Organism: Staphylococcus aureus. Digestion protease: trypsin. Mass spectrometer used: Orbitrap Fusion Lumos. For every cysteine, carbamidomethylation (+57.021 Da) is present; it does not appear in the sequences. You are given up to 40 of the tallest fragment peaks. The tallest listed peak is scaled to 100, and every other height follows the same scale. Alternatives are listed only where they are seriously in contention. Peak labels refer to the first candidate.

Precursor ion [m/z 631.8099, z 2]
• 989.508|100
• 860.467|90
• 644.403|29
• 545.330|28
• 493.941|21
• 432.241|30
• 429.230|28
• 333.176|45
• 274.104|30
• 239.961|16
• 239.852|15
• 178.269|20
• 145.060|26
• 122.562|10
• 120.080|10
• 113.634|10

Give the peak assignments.
| m/z | ion |
|---|---|
| 989.51 | y9 |
| 860.47 | y8 |
| 333.18 | y3 |
| 274.10 | b3 |
| 432.24 | y4 |
| 644.40 | y6 |
| 429.23 | SEVL internal |
| 545.33 | y5 |
| 145.06 | b2 |

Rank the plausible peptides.
  SGEESEVLVADK (very high)

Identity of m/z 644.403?
That peak, m/z 644.403, is y6: the last 6 residues (VLVADK), charge 1+.

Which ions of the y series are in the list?
y3, y4, y5, y6, y8 and y9.